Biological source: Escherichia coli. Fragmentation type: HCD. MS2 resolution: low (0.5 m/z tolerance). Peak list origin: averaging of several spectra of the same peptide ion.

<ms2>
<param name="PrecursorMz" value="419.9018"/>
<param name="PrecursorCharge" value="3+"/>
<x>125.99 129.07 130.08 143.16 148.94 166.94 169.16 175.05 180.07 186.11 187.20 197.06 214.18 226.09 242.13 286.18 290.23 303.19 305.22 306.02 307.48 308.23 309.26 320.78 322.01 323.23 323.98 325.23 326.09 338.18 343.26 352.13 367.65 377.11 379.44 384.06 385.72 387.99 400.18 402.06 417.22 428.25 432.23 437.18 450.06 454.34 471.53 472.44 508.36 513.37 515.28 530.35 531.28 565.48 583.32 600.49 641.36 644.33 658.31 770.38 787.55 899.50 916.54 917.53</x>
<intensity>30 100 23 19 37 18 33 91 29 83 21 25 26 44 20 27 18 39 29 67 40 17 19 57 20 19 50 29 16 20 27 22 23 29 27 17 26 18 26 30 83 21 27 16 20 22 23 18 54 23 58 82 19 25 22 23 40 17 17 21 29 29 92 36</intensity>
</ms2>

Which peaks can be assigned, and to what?
916.54 y7 | 175.05 y1 | 417.22 y3 | 530.35 y4 | 508.36 y8^2+ | 226.09 b2-NH3 | 303.19 y2 | 917.53 y7 isotope | 787.55 y6 | 899.50 y7-NH3 | 286.18 y2-NH3 | 400.18 y3-NH3 | 565.48 y9^2+ | 770.38 y6-NH3 | 531.28 y4 isotope | 658.31 y5

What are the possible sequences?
{"KNVEEQLNKR": "99%"}

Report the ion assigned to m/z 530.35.
It is y4 at m/z 530.35: the last 4 residues (LNKR), charge 1+.